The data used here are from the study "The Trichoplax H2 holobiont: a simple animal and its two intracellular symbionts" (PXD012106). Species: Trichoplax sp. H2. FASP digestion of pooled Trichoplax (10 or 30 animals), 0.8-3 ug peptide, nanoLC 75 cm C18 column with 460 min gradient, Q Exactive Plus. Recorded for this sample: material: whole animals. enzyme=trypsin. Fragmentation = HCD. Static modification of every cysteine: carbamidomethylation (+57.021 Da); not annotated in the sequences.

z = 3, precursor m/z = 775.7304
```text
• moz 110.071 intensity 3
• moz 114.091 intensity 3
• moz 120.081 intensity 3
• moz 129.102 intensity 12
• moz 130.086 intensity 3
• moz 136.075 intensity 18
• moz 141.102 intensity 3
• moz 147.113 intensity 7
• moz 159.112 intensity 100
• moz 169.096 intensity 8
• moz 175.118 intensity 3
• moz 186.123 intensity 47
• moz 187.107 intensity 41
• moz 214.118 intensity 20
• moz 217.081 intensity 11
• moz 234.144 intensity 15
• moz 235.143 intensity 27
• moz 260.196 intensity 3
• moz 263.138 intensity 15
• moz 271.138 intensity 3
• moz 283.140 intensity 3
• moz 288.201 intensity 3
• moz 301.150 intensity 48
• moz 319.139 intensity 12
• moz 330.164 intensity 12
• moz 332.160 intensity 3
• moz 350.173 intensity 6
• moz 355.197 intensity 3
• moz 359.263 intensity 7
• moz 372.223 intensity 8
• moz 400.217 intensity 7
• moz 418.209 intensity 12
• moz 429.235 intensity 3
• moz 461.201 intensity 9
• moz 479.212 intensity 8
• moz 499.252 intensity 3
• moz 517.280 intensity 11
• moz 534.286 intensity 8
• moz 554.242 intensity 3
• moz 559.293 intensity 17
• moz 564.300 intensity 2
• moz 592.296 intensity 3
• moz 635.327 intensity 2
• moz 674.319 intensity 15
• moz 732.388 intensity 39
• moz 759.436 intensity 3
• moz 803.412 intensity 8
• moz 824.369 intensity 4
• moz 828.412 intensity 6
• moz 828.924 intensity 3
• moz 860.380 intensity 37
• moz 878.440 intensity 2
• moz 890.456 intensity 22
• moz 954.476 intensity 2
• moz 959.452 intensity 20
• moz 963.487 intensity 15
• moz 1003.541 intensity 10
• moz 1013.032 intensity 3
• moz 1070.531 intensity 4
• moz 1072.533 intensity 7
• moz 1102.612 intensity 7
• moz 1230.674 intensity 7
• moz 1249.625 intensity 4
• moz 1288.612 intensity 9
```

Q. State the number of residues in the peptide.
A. 23 amino acid residues.

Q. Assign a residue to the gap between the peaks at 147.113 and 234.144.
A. A gap of 87.031 fits serine (S), residue mass 87.032.

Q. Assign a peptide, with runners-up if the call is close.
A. SVNVGNVSNSHQVISAPTSNVSK - 99%

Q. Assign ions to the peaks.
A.
147.113,y1
234.144,y2
534.286,y5
732.388,y7
890.456,y9
1003.541,y10
1102.612,y11
1230.674,y12
828.412,y16^2
963.487,y19^2
187.107,b2
301.150,b3
400.217,b4
129.102,y1-18
130.086,y1-17
954.476,y19-18^2
169.096,b2-18
283.140,b3-18
159.112,a2
372.223,a4
186.123,int(VN-28)
214.118,int(VN)
271.138,int(NVG)
499.252,int(PTSNV)
110.071,immonium H

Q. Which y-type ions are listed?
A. y1, y2, y5, y7, y9, y10, y11, y12, y16 and y19.

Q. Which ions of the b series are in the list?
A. b2, b3 and b4.